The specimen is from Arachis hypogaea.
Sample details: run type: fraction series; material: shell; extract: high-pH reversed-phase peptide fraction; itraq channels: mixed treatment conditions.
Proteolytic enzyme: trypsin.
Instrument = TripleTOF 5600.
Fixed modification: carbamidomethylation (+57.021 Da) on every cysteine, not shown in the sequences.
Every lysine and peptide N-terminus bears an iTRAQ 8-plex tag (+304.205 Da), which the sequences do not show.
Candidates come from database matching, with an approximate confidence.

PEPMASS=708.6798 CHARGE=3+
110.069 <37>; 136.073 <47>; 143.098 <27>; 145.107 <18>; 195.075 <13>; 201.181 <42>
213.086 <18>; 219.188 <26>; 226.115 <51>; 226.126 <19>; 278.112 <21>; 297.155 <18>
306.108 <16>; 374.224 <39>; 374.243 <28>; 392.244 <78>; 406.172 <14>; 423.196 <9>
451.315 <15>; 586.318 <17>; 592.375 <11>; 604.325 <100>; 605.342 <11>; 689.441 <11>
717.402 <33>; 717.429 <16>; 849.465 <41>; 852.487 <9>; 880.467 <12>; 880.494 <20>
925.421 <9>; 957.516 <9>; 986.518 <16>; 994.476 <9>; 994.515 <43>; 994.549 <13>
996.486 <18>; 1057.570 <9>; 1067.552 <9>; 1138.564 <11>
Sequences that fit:
1. SSLAADHAAAGNFETAMR, probability 0.90
Modifications: only the fixed ones
Molecular formula: C82[13C]7H142N27[15N]O30S
Monoisotopic mass: 2123.0373 Da
Bonds covered: 5 of 17
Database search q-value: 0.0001
Precursor neutral mass: 2123.018 Da
Residues whose order the peaks leave open: S2-D6, G11-R18
Assignments:
  392.244 b1+
  849.465 b6+
  110.069 imm H
  986.518 b7+
  925.421 y8+
  1057.570 b8+